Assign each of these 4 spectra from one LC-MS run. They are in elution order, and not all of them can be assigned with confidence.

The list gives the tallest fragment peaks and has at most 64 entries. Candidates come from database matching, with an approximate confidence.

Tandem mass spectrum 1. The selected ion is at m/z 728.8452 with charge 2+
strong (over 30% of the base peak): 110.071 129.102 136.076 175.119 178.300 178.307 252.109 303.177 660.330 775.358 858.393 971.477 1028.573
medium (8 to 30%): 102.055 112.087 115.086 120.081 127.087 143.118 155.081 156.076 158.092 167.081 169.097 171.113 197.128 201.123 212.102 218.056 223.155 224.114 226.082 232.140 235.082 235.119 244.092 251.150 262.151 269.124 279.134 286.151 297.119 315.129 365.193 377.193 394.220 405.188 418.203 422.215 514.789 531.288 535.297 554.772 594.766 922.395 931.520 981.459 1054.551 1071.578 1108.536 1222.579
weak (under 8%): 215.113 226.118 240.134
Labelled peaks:
ion	m/z
Imm-E	102.055
Imm-H	110.071
Imm-R-NH3	112.087
a2	143.118
y1-NH3	158.092
b2	171.113
y1	175.119
y2-NH3	215.113
y2	232.140
int DAG	244.092
y3-NH3	286.151
y3	303.177
int NHL	365.193
a4	394.220
b4-NH3	405.188
y4	418.203
b4	422.215
y5	531.288
b5	535.297
y6	660.330
y7	775.358
y8-CH4SO	858.393
y8	922.395
y9-CH4SO	971.477
y10-CH4SO	1108.536
y11-CH4SO	1222.579
Shortlist: {"AVNHLM[Oxidation]DELDAGR": 0.99}
Chemical formula: C59H97N19O22S | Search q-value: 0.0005 | Specificity: one end was not made by the enzyme | Residues the ladder does not order: A1-V2, N3-H4

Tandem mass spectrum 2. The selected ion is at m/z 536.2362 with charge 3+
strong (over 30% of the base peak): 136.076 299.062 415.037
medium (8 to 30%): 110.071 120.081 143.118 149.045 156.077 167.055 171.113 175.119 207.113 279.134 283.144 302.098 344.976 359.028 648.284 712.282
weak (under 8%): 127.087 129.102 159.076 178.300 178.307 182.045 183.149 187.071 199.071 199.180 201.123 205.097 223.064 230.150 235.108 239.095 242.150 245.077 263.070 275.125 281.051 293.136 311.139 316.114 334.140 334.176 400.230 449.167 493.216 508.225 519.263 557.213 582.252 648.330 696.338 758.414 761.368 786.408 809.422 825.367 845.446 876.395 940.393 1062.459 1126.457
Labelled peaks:
ion	m/z
Imm-H	110.071
Imm-F	120.081
Imm-Y	136.076
a2	143.118
y1	156.077
b2	171.113
y2-H2O	275.125
y2	293.136
int GED	302.098
int FGE	334.140
b3	334.176
int FGED	449.167
y4	508.225
y6-CH4SO	648.284
y6	712.282
y7-CH4SO	761.368
y7	825.367
y8-CH4SO	876.395
y8	940.393
y10-CH4SO	1062.459
y10	1126.457
Shortlist: {"VAYFGEDIGM[Oxidation]NTHH": 0.98}
Chemical formula: C70H99N19O23S | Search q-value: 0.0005 | Specificity: one end was not made by the enzyme | Residues the ladder does not order: V1-A2, G5-E6, G9-M10, N11-T12

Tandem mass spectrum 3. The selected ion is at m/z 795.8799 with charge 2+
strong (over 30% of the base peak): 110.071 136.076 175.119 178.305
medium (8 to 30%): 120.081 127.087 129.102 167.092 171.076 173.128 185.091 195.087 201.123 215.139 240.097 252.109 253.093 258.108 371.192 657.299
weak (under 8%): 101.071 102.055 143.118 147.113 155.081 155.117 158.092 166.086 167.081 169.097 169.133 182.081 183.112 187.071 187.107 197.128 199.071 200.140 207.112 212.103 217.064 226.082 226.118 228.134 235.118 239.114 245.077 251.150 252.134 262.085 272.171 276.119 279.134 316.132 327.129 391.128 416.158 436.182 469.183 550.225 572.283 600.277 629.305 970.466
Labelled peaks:
ion	m/z
Imm-H	110.071
Imm-F	120.081
Imm-Y	136.076
b2-H2O	171.076
y1	182.081
b3-H2O	258.108
b3	276.119
b4-H2O	371.192
y3-NH3	416.158
b9-H2O	970.466
Shortlist: {"TSSLIHDSFLGHNY": 0.35}

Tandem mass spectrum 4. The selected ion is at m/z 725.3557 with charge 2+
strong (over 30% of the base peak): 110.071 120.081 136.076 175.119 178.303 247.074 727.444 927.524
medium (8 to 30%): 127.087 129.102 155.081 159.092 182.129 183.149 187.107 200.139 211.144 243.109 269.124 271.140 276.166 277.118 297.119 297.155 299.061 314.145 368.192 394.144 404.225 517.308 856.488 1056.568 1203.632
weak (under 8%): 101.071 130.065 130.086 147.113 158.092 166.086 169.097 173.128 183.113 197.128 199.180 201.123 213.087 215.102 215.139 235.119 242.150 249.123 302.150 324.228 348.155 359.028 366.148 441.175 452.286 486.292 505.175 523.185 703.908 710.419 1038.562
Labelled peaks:
ion	m/z
Imm-Q	101.071
Imm-F	120.081
y1-NH3	158.092
y1	175.119
int PI-CO	183.149
int PI	211.144
int LQ	242.150
b2	247.074
int FE-CO	249.123
y2	276.166
int FE	277.118
int PIL	324.228
int FEA	348.155
a3	366.148
b3	394.144
y3	404.225
int PILQ	452.286
b4-H2O	505.175
y4	517.308
b4	523.185
y6-NH3	710.419
y6	727.444
y7	856.488
y8	927.524
y9-H2O	1038.562
y9	1056.568
y10	1203.632
Shortlist: {"[Formyl]-AM[Oxidation]FEAEPILQTR": 0.85}
Chemical formula: C63H100N16O21S | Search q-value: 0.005 | Residues the ladder does not order: A1-M2, P7-I8

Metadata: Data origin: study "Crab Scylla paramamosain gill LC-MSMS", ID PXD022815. The sample was prepared from Scylla paramamosain. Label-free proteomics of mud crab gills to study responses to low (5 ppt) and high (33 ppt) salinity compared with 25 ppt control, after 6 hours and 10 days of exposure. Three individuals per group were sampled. Peptides were generated by digestion with trypsin. Instrument: Orbitrap Fusion Lumos (fragmentation by HCD).